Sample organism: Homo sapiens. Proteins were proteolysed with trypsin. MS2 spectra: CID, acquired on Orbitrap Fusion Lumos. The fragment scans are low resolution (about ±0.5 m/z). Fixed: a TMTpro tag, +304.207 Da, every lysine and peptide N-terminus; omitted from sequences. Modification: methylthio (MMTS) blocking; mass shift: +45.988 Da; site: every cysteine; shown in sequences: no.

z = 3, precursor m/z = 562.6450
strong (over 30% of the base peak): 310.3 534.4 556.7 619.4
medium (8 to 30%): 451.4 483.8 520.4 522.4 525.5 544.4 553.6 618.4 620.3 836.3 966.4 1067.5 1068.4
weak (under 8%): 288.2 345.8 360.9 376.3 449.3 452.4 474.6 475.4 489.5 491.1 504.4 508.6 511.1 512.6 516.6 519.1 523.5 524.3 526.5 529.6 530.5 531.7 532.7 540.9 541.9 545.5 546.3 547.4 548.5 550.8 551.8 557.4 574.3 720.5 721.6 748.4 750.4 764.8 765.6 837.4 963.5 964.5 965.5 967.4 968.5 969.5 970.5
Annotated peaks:
451.4  y1+ +K
522.4  y2+ +A
619.4  y3+ +P
310.3  y3++
720.5  y4+ +T
520.4  b2+ +QS
750.4  b4+ +TE
966.4  b6+ +SE
483.8  b6++
1067.5  b7+ +T
534.4  b7++
504.4  y2-H2O+
525.5  b7-H2O++
618.4  b9++ or y9-H2O++
556.7  parent-H2O+++
452.4  y1+ isotope
523.5  y2+ isotope
620.3  y3+ isotope
967.4  b6+ isotope
1068.4  b7+ isotope
Rank 1: QSTESETPAK (prob. 99%)
Chemical formula: C59[13C]14H122N14[15N]4O26 | Theoretical neutral mass: 1684.9129 Da | Share of listed intensity explained: 67% | Cleavages seen: 6 of 9 | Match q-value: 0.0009 | Protein: GRB2-associated-binding protein 1 (GAB1, Q13480) | Organism: Homo sapiens